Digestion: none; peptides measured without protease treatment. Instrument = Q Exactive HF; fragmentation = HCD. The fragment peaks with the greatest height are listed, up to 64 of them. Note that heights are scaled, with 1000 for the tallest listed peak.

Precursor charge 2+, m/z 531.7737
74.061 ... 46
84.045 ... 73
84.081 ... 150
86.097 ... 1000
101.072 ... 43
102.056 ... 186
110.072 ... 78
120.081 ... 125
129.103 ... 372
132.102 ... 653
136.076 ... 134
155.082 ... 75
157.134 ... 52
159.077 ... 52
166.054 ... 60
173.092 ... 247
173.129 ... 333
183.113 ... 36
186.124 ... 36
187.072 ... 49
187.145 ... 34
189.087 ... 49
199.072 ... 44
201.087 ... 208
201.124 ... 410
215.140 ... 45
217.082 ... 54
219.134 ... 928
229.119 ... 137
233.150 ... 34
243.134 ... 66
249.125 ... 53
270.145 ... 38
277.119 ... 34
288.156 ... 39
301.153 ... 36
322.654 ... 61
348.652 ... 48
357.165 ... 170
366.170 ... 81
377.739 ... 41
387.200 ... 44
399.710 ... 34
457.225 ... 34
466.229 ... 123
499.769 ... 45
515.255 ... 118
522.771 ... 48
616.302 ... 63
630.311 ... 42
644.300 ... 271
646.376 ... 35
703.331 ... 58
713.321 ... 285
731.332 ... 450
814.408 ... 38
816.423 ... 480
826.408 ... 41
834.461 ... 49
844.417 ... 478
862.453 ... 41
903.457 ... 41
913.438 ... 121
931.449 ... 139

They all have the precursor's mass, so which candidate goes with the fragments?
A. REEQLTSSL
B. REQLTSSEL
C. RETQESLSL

C. The b and y ions that match come to 5 for A, 3 for B and 11 for C.

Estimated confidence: high, 99%
Peak annotations: 74.061: imm. T | 84.045: imm. E-H2O | 86.097: imm. L/I | 101.072: imm. Q | 102.056: imm. E | 132.102: y1 | 189.087: internal ES-CO | 199.072: internal ES-H2O | 201.124: y2-H2O | 217.082: internal ES | 219.134: y2 | 249.125: b4-H2O²⁺ | 270.145: internal SLS-H2O | 288.156: internal SLS | 322.654: b5²⁺ | 357.165: b6-H2O²⁺ | 366.170: b6²⁺ | 387.200: b3 | 457.225: b8-H2O²⁺ | 466.229: b8²⁺ | 515.255: b4 | 522.771: precursor-H2O²⁺ | 616.302: a5 | 644.300: b5 | 713.321: b6-H2O | 731.332: b6 | 816.423: a7 | 826.408: b7-H2O | 844.417: b7 | 903.457: a8 | 913.438: b8-H2O | 931.449: b8